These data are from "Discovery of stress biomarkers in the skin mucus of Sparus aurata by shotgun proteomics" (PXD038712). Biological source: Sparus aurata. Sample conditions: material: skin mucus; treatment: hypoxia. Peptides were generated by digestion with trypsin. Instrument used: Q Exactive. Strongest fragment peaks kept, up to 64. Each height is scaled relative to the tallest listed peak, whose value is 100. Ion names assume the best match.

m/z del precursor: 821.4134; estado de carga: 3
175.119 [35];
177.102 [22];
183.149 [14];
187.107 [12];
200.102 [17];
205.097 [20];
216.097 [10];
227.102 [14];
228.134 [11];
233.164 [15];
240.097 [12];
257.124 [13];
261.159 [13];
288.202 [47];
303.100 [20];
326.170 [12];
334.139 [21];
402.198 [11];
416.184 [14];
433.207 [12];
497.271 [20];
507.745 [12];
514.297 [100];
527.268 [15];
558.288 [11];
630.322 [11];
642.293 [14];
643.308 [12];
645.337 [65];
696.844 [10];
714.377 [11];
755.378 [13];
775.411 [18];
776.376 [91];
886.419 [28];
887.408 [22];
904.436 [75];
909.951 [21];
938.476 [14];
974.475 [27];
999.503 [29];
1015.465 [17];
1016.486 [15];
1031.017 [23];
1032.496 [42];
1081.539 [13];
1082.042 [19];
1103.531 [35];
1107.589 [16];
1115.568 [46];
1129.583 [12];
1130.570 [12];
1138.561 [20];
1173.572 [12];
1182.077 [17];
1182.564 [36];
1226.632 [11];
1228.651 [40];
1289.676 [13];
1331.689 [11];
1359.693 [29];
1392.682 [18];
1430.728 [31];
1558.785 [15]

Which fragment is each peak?
y1 +R 175.119 | y2 +I 288.202 | y4 +PE 514.297 | y5 +M 645.337 | y6 +M 776.376 | y7 +Q 904.436 | y8 +Q 1032.496 | y9 +A 1103.531 | y15 2+ 909.951 | y16 2+ +E 974.475 | y17 2+ +L 1031.017 | y18 2+ +T 1081.539 | y19 2+ +N 1138.561 | y20 2+ +S 1182.077 | b2 +VS 187.107 | b4 +NT 402.198 | b10 1115.568 | b10 2+ 558.288 | b11 +L 1228.651 | b12 +M 1359.693 | b13 +A 1430.728 | b14 +Q 1558.785 | y7-H2O 886.419 | y7-NH3 887.408 | y8-NH3 1015.465 | y8-H2O 2+ 507.745 | y20-NH3 2+ 1173.572 | b5-H2O 497.271 | a12 1331.689 | AQ internal 200.102 | NT internal 216.097 | PE internal 227.102 | QQ internal 257.124 | y18 2+ iso1 1082.042

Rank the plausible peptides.
1) VSNTLESRLDLMAQQMMPEIR: 99%